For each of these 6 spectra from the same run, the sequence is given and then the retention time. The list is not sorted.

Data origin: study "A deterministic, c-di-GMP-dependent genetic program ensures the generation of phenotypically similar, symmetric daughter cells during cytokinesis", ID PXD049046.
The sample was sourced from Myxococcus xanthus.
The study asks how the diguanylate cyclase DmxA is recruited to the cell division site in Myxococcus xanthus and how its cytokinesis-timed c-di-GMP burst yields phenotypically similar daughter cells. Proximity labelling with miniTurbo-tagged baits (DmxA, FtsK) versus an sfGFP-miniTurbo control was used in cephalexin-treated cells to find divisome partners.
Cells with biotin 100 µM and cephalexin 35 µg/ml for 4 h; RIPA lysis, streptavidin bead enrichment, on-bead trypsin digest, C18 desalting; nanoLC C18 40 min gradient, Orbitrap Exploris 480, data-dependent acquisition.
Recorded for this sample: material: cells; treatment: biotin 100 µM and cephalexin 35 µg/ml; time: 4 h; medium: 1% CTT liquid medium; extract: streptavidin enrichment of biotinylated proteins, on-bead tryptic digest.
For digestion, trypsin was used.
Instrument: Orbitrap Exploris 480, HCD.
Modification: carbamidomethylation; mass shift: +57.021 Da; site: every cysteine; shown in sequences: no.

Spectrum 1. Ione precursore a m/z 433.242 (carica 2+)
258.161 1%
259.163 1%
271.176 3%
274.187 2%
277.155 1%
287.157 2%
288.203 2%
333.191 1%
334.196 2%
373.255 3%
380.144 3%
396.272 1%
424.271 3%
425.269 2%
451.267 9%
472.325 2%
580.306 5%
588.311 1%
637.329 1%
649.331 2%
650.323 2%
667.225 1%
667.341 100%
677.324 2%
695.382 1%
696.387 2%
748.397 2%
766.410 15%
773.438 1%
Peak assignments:
m/z 288.203: y(2)
m/z 451.267: y(3)
m/z 580.306: y(4)
m/z 667.341: y(5)
m/z 766.410: y(6)
m/z 271.176: y(2)-NH3
m/z 649.331: y(5)-H2O
m/z 748.397: y(6)-H2O
m/z 277.155: YL internal
m/z 380.144: SEY internal
Potential peptides:
1. VVSEYLR - 99%
Retention time: 15.4 min

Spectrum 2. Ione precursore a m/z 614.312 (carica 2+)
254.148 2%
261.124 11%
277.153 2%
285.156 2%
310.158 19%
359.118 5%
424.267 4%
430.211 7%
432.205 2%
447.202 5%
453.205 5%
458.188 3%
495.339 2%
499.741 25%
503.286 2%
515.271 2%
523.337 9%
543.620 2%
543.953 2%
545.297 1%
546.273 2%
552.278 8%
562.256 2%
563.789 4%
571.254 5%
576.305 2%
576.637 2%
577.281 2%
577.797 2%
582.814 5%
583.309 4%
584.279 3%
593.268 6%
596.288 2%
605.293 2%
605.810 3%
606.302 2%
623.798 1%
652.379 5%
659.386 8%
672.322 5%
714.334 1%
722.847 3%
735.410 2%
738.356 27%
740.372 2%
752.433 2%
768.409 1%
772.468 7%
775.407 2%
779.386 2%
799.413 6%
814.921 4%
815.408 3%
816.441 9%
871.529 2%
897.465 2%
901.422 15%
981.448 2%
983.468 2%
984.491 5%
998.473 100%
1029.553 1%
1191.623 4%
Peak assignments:
m/z 453.205: y(3)
m/z 552.278: y(4)
m/z 738.356: y(5)
m/z 901.422: y(6)
m/z 998.473: y(7)
m/z 499.741: y(7)²⁺
m/z 563.789: y(8)²⁺
m/z 775.407: b(6)
m/z 981.448: y(7)-NH3
m/z 261.124: PY internal
m/z 447.202: PYW internal
m/z 546.273: PYWV internal
Potential peptides:
1. TKPYWVYDR - 99%
Retention time: 18.1 min

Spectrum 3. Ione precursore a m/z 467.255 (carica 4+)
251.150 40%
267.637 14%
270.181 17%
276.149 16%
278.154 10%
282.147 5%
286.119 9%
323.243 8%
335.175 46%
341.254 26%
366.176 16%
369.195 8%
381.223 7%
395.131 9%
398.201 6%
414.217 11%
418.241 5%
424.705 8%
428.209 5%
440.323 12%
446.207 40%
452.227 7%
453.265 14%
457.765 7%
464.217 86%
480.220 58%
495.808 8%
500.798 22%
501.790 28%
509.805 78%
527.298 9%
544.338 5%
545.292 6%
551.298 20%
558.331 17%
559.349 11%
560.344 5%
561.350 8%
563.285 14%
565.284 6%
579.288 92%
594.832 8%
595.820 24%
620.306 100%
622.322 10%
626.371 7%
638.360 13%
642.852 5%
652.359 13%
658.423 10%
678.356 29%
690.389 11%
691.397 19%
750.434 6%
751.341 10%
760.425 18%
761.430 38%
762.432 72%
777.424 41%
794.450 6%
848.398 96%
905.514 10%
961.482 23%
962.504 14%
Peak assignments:
m/z 278.154: y(2)
m/z 335.175: y(3)
m/z 464.217: y(4)
m/z 563.285: y(5)
m/z 282.147: y(5)²⁺
m/z 620.306: y(6)
m/z 751.341: y(7)
m/z 848.398: y(8)
m/z 424.705: y(8)²⁺
m/z 961.482: y(9)
m/z 545.292: y(10)²⁺
m/z 594.832: y(11)²⁺
m/z 251.150: b(2)
m/z 366.176: b(3)
m/z 480.220: b(4)
m/z 579.288: b(5)
m/z 678.356: b(6)
m/z 777.424: b(7)
m/z 905.514: b(8)
m/z 453.265: b(8)²⁺
m/z 509.805: b(9)²⁺
m/z 558.331: b(10)²⁺
m/z 652.359: b(12)²⁺
m/z 446.207: y(4)-H2O
m/z 500.798: b(9)-H2O²⁺
m/z 452.227: a(4)
m/z 286.119: PMG internal
m/z 341.254: VKI internal
m/z 440.323: VVKI internal
Potential peptides:
1. IHDNVVVKIPMGVEGMK - 99%
Retention time: 25.0 min

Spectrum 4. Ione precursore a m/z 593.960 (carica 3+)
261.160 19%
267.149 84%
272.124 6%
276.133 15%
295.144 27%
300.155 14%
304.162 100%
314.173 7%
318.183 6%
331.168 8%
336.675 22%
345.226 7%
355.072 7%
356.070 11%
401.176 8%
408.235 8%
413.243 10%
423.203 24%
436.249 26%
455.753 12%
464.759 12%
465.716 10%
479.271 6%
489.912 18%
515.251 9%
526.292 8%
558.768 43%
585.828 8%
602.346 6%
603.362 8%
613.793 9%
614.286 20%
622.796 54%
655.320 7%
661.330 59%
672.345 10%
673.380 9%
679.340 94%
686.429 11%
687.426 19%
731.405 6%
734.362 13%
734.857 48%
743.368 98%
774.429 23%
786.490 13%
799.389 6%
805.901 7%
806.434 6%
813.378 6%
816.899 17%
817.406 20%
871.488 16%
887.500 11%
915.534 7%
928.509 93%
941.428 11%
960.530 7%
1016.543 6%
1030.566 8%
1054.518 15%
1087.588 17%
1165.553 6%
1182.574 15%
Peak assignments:
m/z 304.162: y(2)
m/z 672.345: y(5)
m/z 336.675: y(5)²⁺
m/z 465.716: y(7)²⁺
m/z 515.251: y(8)²⁺
m/z 558.768: y(9)²⁺
m/z 622.796: y(10)²⁺
m/z 679.340: y(11)²⁺
m/z 743.368: y(12)²⁺
m/z 816.899: y(13)²⁺
m/z 295.144: b(2)
m/z 423.203: b(3)
m/z 401.176: y(3)-H2O
m/z 655.320: y(5)-NH3
m/z 613.793: y(10)-H2O²⁺
m/z 614.286: y(10)-NH3²⁺
m/z 734.857: y(12)-NH3²⁺
m/z 267.149: a(2)
m/z 276.133: FQ internal
m/z 817.406: y(13)²⁺ iso1
Potential peptides:
1. FFQLQSVEEPRDER - 99%
Probable co-eluting peptide: FLGPTAENLVK, 2+, precursor 594.84. Ions: b(2) 261.160, b(3) 318.183, y(5) 602.346, y(8) 871.488, y(9) 928.509
Retention time: 22.1 min

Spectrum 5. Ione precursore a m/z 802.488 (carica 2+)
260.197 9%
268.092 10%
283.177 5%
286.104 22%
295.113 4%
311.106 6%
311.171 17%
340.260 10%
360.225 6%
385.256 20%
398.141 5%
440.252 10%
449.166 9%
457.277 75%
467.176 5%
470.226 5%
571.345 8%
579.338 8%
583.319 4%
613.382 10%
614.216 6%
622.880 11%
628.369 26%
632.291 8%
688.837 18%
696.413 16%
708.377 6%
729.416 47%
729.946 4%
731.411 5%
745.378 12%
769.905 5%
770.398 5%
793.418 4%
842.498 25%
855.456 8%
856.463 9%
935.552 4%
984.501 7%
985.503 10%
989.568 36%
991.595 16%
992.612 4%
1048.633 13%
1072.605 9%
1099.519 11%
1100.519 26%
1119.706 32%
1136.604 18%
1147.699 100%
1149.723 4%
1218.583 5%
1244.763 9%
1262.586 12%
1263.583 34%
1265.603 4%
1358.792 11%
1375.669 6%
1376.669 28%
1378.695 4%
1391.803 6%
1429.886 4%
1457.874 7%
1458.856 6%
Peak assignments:
m/z 1391.803: y(13)
m/z 696.413: y(13)²⁺
m/z 360.225: b(3)
m/z 457.277: b(4)
m/z 613.382: b(5)
m/z 991.595: b(9)
m/z 1048.633: b(10)
m/z 1147.699: b(11)
m/z 1244.763: b(12)
m/z 622.880: b(12)²⁺
m/z 1358.792: b(13)
m/z 1457.874: b(14)
m/z 440.252: y(4)-NH3
m/z 1119.706: a(11)
m/z 311.171: VPN internal
Potential peptides:
1. VIFPRPPLAGVPNVK - 99%
Probable co-eluting peptide: ILLYDEFEGHPLR, 2+, precursor 801.42. Ions: b(3) 340.260, y(3) 385.256, y(5) 579.338, y(6) 708.377, y(9) 1099.519, y(10) 1262.586, y(11) 1375.669
Retention time: 27.7 min

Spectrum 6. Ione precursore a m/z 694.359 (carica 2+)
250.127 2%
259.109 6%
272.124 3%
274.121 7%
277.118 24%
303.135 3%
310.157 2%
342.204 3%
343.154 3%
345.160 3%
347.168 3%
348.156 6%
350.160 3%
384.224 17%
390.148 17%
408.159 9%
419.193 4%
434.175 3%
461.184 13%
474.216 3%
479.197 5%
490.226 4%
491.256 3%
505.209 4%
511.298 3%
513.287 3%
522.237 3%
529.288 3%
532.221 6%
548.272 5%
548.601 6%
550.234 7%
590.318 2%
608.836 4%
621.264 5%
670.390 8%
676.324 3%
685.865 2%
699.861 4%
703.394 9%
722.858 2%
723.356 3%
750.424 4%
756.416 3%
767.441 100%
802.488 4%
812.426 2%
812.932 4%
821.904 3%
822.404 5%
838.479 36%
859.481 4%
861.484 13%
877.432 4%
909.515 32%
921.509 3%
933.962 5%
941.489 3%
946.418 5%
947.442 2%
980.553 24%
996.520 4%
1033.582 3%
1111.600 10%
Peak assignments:
m/z 347.168: y(3)
m/z 670.390: y(6)
m/z 767.441: y(7)
m/z 384.224: y(7)²⁺
m/z 838.479: y(8)
m/z 909.515: y(9)
m/z 980.553: y(10)
m/z 1111.600: y(11)
m/z 277.118: b(2)
m/z 408.159: b(3)
m/z 479.197: b(4)
m/z 550.234: b(5)
m/z 259.109: b(2)-H2O
m/z 390.148: b(3)-H2O
m/z 461.184: b(4)-H2O
m/z 532.221: b(5)-H2O
m/z 522.237: a(5)
m/z 274.121: MAA internal
m/z 342.204: LID internal
m/z 345.160: MAAA internal
Potential peptides:
1. EFMAAAPPLIDGR - 99%
Retention time: 26.1 min